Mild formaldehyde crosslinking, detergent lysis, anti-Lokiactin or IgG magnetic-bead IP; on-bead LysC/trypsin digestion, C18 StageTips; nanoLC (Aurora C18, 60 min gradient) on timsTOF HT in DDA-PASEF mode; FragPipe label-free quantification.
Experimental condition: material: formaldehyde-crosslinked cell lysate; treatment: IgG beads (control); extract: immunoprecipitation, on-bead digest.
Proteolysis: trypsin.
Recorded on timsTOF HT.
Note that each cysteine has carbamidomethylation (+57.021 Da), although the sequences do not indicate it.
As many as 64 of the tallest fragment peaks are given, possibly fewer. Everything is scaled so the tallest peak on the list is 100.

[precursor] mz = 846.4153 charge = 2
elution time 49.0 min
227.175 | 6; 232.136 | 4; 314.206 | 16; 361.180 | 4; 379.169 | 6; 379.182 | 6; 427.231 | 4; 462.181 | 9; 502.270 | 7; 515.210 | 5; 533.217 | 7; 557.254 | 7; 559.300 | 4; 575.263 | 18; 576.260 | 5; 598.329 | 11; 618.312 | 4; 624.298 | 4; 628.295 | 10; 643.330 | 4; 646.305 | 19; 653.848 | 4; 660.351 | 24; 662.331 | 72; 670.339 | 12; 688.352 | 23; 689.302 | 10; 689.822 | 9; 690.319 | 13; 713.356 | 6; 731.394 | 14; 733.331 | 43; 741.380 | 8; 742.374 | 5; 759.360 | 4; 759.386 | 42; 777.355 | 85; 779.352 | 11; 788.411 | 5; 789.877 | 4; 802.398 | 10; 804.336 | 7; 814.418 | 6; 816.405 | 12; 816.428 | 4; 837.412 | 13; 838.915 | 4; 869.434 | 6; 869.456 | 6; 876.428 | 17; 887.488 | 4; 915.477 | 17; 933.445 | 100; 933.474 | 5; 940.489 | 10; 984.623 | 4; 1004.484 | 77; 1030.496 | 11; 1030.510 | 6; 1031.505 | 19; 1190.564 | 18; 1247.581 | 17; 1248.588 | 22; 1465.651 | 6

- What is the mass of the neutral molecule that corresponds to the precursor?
  The m/z less the proton mass (1.00728), all multiplied by 2, is 1690.816 Da.

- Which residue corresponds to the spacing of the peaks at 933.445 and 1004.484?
  The observed gap, 71.039, agrees with the residue mass of alanine (A), 71.037.

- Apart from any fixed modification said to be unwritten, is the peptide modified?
  Yes, oxidation on M14.

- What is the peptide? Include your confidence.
  IISMGWAGVDPSVM(+15.99)GR [high]

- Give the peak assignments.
  379.182 is y3, 662.331 is y6, 777.355 is y7, 876.428 is y8, 933.445 is y9, 1004.484 is y10, 1190.564 is y11, 1247.581 is y12, 624.298 is y12(2+), 689.822 is y13(2+), 1465.651 is y14, 733.331 is y14(2+), 789.877 is y15(2+), 227.175 is b2, 314.206 is b3, 502.270 is b5, 688.352 is b6, 759.386 is b7, 816.405 is b8, 915.477 is b9, 1030.496 is b10, 598.329 is y6-CH4SO, 713.356 is y7-CH4SO, 940.489 is y10-CH4SO, 427.231 is b4-H2O, 670.339 is b6-H2O, 741.380 is b7-H2O, 660.351 is a6, 731.394 is a7, 788.411 is a8, 814.418 is precursor-CH4SO(2+), 837.412 is precursor-H2O(2+), 462.181 is int. SMGW, 690.319 is y13(2+)+i, 1248.588 is y12+i